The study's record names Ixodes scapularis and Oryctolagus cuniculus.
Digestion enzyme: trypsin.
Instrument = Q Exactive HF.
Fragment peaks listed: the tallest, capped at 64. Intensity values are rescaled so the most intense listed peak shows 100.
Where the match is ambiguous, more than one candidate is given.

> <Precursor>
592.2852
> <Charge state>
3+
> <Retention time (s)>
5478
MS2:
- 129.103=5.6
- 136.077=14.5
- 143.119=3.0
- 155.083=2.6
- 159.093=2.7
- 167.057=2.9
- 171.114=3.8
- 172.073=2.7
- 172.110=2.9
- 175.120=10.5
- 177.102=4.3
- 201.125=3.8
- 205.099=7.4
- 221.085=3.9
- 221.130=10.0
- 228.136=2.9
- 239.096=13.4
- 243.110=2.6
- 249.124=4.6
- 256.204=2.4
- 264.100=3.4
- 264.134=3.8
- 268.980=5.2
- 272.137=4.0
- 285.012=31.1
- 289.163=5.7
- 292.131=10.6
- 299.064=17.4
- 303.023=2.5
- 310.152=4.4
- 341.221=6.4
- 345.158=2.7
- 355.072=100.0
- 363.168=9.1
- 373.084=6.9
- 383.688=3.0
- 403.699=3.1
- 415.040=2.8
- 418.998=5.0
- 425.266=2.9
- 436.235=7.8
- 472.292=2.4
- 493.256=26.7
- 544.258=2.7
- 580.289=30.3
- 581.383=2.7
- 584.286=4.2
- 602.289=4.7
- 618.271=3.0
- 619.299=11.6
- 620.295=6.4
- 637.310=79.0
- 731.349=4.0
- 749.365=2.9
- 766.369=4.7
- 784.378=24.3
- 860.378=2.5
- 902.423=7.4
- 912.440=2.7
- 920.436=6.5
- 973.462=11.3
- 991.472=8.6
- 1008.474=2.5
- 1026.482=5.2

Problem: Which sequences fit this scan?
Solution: {"IGYGGPGFGGGAFGSGFNR": "99%"}

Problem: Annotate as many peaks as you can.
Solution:
| m/z | ion |
|---|---|
| 136.077 | imm Y |
| 143.119 | a2 |
| 155.083 | internal-GP |
| 171.114 | b2 |
| 172.073 | internal-GGG |
| 175.120 | y1 |
| 177.102 | internal-GF-CO |
| 205.099 | internal-GF |
| 243.110 | internal-GGGA |
| 272.137 | y2-NH3 |
| 289.163 | y2 |
| 292.131 | internal-FGS |
| 310.152 | y6-H2O²⁺ |
| 363.168 | internal-AFGS |
| 383.688 | y7-H2O²⁺ |
| 436.235 | y3 |
| 493.256 | y4 |
| 580.289 | y5 |
| 584.286 | b7-H2O |
| 619.299 | y6-H2O |
| 637.310 | y6 |
| 731.349 | b8-H2O |
| 749.365 | b8 |
| 766.369 | y7-H2O |
| 784.378 | y7 |
| 902.423 | b11-H2O |
| 912.440 | y9 |
| 920.436 | b11 |
| 973.462 | b12-H2O |
| 991.472 | b12 |
| 1008.474 | y11-H2O |
| 1026.482 | y11 |

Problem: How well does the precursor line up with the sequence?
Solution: Calc. m/z 592.2814, error +6.4 ppm.

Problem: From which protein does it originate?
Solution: Putative conserved secreted protein (A0A4D5RCR3, Ixodes scapularis), residues 41 to 59 (not unique: other genes encoding it, 1).

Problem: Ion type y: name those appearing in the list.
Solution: y1, y2, y3, y4, y5, y6, y7, y9 and y11.

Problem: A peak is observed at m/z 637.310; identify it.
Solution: The signal at m/z 637.310 is annotated y6: the last 6 residues (GSGFNR), charge 1+.